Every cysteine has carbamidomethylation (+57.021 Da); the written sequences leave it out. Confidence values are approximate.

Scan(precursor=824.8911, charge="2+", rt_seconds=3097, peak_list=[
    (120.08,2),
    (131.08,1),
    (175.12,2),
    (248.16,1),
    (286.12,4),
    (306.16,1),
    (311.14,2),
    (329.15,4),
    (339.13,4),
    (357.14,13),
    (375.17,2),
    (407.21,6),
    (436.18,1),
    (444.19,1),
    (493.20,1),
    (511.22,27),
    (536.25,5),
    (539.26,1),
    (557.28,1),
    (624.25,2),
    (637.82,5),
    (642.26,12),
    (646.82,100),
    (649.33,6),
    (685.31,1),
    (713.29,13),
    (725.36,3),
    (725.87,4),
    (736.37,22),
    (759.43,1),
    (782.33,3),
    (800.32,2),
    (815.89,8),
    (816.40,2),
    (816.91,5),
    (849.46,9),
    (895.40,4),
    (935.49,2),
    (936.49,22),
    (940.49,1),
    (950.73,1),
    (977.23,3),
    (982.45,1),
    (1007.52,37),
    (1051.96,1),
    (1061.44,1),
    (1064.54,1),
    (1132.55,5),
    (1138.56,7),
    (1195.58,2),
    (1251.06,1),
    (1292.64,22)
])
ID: (pyro)-QSGTPGMASLSLETMR (high)
Modified residues: cyclisation to pyroglutamate on the N-terminus
Calculated mass: 1647.7596 Da
Intensity explained: 90%
Source protein: Ameloblastin (AMBN, Q9NP70)
Order not shown by the fragments: Q1-S2, G3-T4
Peaks accounted for: 646.82 -> y12++, 1007.52 -> y9, 511.22 -> b6, 936.49 -> y8, 736.37 -> y6, 1292.64 -> y12, 713.29 -> b8, 357.14 -> b4, 642.26 -> b7, 849.46 -> y7, 815.89 -> p-H2O++, 1138.56 -> y10, 649.33 -> y5, 407.21 -> y3, 536.25 -> y4, 637.82 -> y12-H2O++, 339.13 -> b4-H2O, 329.15 -> a4, 286.12 -> internal PGM, 895.40 -> b10-H2O, 725.87 -> y14++, 782.33 -> b9-H2O, 624.25 -> b7-H2O, 175.12 -> y1, 1195.58 -> y11, 800.32 -> b9, 444.19 -> internal PGMAS, 493.20 -> b6-H2O, 306.16 -> y2, 557.28 -> internal PGMASL, 436.18 -> b5-H2O

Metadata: The sample analysed here came from Homo sapiens. The experiment used HCD for fragmentation.